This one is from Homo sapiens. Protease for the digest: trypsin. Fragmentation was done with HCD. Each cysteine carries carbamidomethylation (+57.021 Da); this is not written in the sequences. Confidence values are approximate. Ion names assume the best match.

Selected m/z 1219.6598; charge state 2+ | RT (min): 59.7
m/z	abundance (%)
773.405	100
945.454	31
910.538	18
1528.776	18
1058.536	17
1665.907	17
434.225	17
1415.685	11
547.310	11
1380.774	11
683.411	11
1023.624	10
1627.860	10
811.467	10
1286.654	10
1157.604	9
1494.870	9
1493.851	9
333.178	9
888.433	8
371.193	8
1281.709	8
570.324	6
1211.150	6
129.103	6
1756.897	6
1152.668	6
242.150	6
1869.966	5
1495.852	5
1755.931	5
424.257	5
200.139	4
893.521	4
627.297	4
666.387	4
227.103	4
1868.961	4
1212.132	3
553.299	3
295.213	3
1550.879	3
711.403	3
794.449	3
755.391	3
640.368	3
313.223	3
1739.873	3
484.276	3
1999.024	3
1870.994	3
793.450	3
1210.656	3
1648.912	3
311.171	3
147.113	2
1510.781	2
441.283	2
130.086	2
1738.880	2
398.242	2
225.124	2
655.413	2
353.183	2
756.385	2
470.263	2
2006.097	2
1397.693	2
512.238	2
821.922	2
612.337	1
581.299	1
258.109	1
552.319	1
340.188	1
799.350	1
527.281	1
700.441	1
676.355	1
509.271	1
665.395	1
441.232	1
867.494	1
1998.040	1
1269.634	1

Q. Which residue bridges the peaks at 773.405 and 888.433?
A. The gap is 115.028, which matches aspartate (D), residue mass 115.027.

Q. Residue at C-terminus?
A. The residue is lysine (K).

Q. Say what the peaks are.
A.
147.113: y1 +K
333.178: y3 +GE
434.225: y4 +T
547.310: y5 +L
676.355: y6 +E
773.405: y7 +P
888.433: y8 +D
945.454: y9 +G
1058.536: y10 +L
1157.604: y11 +V
1286.654: y12 +E
1415.685: y13 +E
1528.776: y14 +L
1627.860: y15 +V
1998.040: y18 +ELQ
200.139: b2 +AK
313.223: b3 +L
441.283: b4 +Q
570.324: b5 +E
683.411: b6 +L
811.467: b7 +Q
910.538: b8 +V
1023.624: b9 +L
1152.668: b10 +E
1281.709: b11 +E
1380.774: b12 +V
1493.851: b13 +L
1550.879: b14 +G
1665.907: b15 +D
129.103: y1-H2O
130.086: y1-NH3
755.391: y7-H2O
756.385: y7-NH3
1269.634: y12-NH3
1397.693: y13-H2O
1510.781: y14-H2O
1738.880: y16-NH3
295.213: b3-H2O
424.257: b4-NH3
552.319: b5-H2O
553.299: b5-NH3
665.395: b6-H2O
666.387: b6-NH3
793.450: b7-H2O
794.449: b7-NH3
655.413: a6
1210.656: prec-H2O 2+
1211.150: prec-NH3 2+
227.103: int(PE)
242.150: int(LQ)
258.109: int(QE)
340.188: int(PEL)
353.183: int(LQE-H2O)
371.193: int(LQE)
441.232: int(PELT)
470.263: int(ELQV)
484.276: int(LQEL)
627.297: int(PELTGE)
1739.873: y16-NH3 M+1

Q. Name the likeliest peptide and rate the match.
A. AKLQELQVLEEVLGDPELTGEK
Conf.: secure

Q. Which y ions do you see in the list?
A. y1, y3, y4, y5, y6, y7, y8, y9, y10, y11, y12, y13, y14, y15 and y18.